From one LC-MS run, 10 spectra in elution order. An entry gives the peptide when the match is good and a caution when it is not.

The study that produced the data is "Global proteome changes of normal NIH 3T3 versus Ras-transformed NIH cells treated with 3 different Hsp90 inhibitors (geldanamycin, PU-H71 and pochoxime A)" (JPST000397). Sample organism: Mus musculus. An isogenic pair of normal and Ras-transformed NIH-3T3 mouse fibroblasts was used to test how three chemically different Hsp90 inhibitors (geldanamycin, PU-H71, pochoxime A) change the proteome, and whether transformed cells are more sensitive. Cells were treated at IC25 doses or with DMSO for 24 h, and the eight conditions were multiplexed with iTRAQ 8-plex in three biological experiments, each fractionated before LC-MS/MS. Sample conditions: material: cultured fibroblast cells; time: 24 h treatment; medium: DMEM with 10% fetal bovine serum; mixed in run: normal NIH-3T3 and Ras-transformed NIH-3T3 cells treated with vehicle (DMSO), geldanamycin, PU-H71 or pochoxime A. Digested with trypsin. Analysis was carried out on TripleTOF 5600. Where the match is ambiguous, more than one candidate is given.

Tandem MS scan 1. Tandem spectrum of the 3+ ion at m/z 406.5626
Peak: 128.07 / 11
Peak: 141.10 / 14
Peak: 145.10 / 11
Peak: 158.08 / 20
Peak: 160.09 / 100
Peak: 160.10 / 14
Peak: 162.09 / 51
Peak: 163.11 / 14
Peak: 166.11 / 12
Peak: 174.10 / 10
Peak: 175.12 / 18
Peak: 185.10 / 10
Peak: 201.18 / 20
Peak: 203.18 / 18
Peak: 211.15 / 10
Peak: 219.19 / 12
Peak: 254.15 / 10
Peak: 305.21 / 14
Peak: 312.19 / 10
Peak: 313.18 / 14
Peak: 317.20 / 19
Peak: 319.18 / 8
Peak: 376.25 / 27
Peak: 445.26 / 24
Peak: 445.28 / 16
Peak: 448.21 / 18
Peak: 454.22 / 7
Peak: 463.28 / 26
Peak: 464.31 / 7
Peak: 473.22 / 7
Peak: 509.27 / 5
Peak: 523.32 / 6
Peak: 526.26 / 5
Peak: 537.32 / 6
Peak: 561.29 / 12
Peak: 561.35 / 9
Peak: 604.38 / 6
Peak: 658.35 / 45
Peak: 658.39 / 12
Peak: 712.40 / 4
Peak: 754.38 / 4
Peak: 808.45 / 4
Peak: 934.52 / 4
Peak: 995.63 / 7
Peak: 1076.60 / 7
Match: [iTRAQ8plex]-ASPPLEGSR [90%]
Mods: an iTRAQ 8-plex tag on the N-terminus; Elemental formula: C45[13C]7H88N15[15N]O17; Error: -4.8 ppm; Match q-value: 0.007
Peak assignments:
658.35 → y6
376.25 → b1
463.28 → b2
445.26 → b2-H2O
175.12 → y1
448.21 → y4
305.21 → cleaved tag
319.18 → y3

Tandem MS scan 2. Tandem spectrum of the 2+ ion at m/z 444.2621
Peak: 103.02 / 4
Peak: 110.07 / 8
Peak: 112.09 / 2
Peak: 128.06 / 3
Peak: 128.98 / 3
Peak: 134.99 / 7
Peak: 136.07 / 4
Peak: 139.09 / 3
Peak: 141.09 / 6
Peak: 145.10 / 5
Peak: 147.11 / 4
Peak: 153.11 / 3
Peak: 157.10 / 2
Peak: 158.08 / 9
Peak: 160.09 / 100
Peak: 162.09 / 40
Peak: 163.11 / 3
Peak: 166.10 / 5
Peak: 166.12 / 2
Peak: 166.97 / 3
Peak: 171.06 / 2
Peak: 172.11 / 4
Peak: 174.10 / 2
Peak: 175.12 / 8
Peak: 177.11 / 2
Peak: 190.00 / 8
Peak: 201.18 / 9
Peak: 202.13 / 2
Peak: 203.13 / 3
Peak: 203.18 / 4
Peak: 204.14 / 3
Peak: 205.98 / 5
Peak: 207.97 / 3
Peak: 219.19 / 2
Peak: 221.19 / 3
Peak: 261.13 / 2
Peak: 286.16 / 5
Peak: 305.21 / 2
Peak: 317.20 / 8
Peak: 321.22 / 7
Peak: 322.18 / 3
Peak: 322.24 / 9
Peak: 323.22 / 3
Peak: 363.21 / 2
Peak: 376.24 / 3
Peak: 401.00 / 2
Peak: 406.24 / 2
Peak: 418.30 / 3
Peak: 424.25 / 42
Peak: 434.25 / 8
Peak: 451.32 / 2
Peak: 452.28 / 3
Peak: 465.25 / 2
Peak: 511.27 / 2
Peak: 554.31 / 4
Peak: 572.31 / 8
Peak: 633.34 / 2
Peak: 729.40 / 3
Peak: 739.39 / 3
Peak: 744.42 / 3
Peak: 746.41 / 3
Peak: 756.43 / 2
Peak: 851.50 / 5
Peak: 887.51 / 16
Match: not identified

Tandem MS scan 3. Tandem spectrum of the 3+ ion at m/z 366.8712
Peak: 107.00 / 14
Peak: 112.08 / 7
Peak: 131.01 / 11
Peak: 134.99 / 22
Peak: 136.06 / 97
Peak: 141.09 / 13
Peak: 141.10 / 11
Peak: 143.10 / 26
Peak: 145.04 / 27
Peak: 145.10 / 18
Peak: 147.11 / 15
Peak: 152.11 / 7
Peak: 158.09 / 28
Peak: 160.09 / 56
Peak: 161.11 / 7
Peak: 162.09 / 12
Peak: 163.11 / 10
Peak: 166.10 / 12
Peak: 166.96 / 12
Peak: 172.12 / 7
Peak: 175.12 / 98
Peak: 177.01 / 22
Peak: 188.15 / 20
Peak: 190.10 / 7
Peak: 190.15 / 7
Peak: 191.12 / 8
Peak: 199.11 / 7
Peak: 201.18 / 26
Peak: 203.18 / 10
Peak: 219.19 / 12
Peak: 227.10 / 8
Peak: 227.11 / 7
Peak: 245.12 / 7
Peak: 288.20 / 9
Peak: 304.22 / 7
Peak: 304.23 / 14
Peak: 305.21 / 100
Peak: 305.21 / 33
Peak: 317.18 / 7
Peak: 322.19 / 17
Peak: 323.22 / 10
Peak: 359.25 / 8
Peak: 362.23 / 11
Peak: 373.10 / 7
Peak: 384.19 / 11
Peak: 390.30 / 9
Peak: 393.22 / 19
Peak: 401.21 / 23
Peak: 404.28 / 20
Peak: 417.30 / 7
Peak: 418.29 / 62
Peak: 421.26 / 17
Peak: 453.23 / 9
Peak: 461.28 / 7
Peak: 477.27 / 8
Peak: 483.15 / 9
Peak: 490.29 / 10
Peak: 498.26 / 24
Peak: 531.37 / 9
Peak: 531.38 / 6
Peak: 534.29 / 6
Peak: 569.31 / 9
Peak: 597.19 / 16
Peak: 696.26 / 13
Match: [iTRAQ8plex]-ANMGVFR [30%]
Peak assignments:
175.12 → y1
158.09 → y1-NH3
322.19 → y2
421.26 → y3
490.29 → b2

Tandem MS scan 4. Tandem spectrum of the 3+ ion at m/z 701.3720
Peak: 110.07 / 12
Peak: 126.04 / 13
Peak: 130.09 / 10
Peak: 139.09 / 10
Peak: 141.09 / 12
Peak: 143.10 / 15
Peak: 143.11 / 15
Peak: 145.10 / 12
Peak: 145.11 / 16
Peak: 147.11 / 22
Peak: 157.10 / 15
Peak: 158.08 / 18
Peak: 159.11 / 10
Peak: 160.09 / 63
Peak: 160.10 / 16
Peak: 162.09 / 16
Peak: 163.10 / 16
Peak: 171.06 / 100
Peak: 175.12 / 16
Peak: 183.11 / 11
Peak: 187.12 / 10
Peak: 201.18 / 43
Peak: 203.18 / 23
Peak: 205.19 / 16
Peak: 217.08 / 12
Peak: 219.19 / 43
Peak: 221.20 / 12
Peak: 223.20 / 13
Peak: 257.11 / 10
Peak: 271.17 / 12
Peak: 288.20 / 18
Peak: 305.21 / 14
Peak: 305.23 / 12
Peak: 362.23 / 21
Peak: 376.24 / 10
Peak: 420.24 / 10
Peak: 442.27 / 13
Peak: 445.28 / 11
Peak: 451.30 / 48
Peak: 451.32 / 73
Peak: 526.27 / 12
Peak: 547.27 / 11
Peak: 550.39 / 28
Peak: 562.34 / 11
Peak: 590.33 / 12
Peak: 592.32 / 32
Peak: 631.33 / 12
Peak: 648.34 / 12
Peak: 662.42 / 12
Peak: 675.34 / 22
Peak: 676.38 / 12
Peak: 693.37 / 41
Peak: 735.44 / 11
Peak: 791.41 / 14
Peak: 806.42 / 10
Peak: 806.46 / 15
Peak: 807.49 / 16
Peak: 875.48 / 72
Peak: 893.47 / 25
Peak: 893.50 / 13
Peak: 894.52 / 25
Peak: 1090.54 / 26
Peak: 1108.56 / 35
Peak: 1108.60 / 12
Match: [iTRAQ8plex]-GETTTEAVDAATAEK[iTRAQ8plex] [55%]
Peak assignments:
451.32 → y1
693.37 → b4
592.32 → b3
894.52 → y6
362.23 → b1
806.46 → y5-NH3
305.21 → cleaved tag
590.33 → y9(2+)
1108.60 → y8
806.42 → y13(2+)

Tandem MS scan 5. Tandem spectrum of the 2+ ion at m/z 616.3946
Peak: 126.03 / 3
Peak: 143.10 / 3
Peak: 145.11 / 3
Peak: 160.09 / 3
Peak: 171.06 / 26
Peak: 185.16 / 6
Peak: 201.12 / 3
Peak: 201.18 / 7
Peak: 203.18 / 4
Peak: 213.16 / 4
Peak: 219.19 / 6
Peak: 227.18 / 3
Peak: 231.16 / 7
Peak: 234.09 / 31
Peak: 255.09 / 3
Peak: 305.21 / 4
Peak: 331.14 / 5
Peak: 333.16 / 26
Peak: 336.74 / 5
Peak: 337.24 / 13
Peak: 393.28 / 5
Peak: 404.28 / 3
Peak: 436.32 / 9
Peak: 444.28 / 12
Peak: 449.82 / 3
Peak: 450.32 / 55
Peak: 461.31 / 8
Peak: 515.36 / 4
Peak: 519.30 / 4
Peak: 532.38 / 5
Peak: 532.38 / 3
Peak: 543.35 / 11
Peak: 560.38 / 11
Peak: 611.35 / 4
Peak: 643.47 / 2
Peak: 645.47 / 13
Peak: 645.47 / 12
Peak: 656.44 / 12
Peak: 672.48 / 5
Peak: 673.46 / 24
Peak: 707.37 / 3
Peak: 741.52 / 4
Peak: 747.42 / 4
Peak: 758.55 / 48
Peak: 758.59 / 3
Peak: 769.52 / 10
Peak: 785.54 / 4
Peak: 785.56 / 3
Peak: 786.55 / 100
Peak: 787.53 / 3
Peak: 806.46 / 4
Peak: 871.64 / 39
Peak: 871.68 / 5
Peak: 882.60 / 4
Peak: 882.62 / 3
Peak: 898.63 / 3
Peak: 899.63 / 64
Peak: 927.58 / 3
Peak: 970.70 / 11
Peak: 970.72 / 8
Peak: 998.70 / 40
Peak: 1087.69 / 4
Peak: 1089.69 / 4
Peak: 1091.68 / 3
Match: unidentified

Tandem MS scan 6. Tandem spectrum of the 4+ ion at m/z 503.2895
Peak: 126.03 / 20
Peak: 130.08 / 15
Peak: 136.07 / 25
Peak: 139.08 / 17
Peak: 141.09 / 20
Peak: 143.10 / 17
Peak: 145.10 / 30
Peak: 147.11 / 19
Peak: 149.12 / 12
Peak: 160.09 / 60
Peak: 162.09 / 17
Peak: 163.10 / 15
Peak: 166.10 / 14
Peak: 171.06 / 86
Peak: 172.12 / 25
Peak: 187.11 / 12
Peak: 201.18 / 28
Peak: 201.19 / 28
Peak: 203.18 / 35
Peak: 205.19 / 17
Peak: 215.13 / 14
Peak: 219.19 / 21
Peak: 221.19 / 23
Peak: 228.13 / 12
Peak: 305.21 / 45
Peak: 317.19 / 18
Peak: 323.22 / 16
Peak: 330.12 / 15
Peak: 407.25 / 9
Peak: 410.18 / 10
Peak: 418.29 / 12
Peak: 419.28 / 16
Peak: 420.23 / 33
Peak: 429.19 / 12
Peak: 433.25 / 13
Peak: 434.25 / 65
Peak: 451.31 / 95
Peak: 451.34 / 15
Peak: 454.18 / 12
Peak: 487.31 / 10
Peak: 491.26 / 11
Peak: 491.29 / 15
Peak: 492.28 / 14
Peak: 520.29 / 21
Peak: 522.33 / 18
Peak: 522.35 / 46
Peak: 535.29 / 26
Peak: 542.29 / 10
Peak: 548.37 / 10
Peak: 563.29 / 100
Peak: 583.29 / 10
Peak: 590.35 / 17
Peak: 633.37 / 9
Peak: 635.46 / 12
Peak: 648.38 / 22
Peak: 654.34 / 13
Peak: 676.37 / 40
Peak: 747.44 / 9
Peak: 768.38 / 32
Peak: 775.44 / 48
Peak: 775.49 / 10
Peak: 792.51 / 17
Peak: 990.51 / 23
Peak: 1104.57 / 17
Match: no reliable match

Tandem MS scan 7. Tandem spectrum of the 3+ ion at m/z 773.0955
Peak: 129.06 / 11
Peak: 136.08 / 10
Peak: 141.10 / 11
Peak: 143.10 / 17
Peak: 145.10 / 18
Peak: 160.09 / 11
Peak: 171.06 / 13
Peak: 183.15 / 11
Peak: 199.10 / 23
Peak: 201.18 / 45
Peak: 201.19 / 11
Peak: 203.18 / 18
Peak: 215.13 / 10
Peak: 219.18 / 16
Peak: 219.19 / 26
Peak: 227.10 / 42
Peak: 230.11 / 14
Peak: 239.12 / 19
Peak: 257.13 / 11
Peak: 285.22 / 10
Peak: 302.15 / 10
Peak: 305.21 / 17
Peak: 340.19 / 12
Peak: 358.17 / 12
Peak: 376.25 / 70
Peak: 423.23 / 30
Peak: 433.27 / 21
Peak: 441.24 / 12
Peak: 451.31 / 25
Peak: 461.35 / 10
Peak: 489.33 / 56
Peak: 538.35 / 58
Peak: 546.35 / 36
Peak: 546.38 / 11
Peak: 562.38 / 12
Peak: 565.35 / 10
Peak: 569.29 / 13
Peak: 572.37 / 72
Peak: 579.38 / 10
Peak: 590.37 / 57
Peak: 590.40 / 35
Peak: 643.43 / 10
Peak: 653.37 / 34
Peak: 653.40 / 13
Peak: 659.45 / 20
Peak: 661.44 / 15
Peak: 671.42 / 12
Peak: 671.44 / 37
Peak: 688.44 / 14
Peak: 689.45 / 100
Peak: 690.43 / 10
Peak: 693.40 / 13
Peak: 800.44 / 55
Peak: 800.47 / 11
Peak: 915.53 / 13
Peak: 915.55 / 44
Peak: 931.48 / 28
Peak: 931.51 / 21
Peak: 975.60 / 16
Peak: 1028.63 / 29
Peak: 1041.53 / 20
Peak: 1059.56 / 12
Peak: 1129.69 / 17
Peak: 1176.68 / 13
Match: not identified

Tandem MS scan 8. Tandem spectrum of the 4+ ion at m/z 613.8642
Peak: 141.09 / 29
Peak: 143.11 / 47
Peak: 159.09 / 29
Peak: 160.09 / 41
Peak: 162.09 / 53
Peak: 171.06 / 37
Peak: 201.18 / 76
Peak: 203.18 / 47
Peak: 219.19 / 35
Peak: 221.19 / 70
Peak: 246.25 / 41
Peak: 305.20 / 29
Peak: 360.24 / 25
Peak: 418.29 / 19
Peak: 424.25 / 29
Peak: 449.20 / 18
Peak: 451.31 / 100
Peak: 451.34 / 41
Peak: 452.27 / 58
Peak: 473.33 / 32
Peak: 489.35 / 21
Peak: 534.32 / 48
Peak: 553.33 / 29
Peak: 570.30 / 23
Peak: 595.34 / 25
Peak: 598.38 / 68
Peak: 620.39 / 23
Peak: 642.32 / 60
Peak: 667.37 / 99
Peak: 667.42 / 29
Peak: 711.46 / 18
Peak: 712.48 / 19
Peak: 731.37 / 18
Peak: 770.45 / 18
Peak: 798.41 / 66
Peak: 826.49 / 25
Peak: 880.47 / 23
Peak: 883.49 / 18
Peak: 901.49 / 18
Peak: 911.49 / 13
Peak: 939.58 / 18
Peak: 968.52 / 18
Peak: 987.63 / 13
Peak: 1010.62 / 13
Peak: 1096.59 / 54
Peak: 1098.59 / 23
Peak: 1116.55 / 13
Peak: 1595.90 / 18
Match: none found
A peptide near this m/z would explain some peaks: [iTRAQ8plex]-FTNMLGQPGSTALDLFK[iTRAQ8plex], charge 4, m/z 612.84; its peaks: b2 553.33, y2 598.38, b3 667.37, b4 798.41, y5 939.58, b6 968.52, y6 1010.62

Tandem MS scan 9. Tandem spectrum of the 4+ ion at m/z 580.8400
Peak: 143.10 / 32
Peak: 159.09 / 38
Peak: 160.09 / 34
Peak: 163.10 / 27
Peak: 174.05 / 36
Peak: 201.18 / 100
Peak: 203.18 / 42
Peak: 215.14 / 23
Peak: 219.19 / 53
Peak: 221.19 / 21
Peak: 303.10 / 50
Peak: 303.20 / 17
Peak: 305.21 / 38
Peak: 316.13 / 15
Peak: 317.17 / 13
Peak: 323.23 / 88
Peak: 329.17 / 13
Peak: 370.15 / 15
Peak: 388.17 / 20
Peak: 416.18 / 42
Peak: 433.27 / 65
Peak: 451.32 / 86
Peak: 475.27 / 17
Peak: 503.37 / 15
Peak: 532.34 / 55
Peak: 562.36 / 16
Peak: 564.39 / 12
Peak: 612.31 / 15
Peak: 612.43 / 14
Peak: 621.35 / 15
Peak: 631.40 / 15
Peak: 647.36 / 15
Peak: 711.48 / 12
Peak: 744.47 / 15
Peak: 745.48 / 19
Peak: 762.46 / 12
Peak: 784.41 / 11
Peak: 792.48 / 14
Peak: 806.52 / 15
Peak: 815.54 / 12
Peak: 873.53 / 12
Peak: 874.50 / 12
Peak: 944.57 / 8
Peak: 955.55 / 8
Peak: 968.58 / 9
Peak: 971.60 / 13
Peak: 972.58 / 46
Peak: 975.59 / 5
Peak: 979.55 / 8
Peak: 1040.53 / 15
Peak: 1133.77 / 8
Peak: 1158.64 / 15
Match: [iTRAQ8plex]-QVVNQVWEAADVLIK[iTRAQ8plex] [85%]
Mods: an iTRAQ 8-plex tag on the N-terminus and an iTRAQ 8-plex tag on K15; Elemental formula: C92[13C]14H174N26[15N]2O29; Error: -4.4 ppm; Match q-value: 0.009
Peak assignments:
451.32 → y1
433.27 → b1
532.34 → b2
972.58 → b6
159.09 → immonium W
305.21 → cleaved tag
631.40 → b3
1158.64 → b7
564.39 → y2
955.55 → b6-NH3

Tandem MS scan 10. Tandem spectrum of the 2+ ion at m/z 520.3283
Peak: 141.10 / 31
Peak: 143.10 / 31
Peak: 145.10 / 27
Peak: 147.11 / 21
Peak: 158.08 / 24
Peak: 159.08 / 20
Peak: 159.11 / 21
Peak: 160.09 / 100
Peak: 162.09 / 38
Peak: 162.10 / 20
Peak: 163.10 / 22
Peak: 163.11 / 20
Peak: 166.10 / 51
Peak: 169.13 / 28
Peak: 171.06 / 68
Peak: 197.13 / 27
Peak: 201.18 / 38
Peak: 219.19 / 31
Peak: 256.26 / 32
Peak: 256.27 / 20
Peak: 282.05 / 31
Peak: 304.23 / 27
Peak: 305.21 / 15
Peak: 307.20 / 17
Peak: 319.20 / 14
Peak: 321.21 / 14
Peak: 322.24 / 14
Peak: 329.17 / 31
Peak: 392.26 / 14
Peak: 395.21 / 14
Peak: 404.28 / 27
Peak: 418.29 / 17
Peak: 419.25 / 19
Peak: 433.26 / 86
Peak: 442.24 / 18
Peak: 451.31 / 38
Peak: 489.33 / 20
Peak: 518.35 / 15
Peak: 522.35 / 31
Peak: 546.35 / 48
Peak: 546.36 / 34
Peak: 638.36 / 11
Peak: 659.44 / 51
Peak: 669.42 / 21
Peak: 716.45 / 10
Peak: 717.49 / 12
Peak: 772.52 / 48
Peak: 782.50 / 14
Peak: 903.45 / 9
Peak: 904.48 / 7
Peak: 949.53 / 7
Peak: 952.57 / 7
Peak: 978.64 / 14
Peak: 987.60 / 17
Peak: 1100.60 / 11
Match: unknown